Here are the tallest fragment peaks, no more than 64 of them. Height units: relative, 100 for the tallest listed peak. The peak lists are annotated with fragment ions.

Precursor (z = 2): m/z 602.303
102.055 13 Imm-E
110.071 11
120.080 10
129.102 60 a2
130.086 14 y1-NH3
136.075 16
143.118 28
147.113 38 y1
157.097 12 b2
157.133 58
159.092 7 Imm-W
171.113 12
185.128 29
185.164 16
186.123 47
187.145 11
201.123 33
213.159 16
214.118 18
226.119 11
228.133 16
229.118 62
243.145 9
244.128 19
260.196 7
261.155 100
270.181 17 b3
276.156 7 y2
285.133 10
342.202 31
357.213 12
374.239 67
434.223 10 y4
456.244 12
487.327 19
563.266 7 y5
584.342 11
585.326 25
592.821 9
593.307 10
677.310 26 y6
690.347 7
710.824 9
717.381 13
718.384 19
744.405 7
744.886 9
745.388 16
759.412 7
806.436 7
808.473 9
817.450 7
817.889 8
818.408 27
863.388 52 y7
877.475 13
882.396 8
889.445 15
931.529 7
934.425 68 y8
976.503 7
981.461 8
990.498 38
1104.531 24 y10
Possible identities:
  VGIAWNESAEK (99%)
Modified residues: none | Theoretical neutral mass: 1202.5932 Da | Share of listed intensity explained: 27% | Observed mass: 1202.591 Da
Likely also present: NVTAGASPMDIK [z=2] - b2 214.118, y2 260.196, y6 690.347, y8 818.408, y9 889.445, y10 990.498

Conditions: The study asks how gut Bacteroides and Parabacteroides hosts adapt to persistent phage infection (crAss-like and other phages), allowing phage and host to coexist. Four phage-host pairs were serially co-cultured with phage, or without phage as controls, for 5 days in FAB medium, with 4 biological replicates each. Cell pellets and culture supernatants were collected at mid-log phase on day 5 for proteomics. Protease for the digest: trypsin. Tandem mass spectra were obtained on Orbitrap Exploris 480 by means of HCD fragmentation.